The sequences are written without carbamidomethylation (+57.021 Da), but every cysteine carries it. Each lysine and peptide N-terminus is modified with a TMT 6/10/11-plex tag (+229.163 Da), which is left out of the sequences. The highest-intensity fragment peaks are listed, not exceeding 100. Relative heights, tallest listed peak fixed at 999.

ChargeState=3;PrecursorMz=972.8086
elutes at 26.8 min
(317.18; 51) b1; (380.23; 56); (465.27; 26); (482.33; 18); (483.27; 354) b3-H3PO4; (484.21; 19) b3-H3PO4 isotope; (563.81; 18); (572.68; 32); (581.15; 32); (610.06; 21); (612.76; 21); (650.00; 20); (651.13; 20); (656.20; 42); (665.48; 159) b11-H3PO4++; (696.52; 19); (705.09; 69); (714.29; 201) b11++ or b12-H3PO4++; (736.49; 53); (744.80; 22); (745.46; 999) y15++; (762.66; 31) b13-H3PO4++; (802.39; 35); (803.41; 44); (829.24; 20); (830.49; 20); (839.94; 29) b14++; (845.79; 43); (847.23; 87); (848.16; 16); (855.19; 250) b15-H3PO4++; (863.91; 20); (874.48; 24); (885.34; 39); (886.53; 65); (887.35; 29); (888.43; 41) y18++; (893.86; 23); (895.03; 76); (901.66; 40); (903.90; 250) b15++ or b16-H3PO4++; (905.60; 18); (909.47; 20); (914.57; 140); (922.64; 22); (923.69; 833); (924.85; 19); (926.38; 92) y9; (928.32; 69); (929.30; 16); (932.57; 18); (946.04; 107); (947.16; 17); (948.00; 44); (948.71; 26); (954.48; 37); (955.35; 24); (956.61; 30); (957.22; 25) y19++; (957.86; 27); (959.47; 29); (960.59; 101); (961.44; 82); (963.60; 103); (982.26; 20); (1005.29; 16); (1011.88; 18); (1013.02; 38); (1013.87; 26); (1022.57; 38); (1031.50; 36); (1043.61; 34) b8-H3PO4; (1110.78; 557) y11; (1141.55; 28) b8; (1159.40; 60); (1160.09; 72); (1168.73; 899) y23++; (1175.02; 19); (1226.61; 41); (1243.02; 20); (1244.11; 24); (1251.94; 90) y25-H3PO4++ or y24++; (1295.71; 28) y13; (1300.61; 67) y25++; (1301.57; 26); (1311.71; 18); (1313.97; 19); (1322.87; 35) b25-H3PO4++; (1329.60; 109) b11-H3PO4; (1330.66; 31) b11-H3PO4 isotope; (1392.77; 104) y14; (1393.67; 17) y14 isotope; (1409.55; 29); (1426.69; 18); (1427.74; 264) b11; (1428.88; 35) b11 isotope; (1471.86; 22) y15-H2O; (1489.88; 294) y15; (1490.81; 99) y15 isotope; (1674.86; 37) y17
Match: SPS(ph)PPTQHTGQPPGQPSAPSQLSAPR, 0.70 or SPSPPTQHT(ph)GQPPGQPSAPSQLSAPR, 0.10 or SPSPPT(ph)QHTGQPPGQPSAPSQLSAPR, 0.10 or S(ph)PSPPTQHTGQPPGQPSAPSQLSAPR, 0.10
Positional isomers that this scan does not fully resolve.
Taxon: Homo sapiens
Neutral mass: 2915.404 Da

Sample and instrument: This one is from Homo sapiens. Digestion: trypsin. Acquisition: CID on Orbitrap Fusion Lumos. Low-resolution MS/MS; allow 0.5 m/z on fragment masses.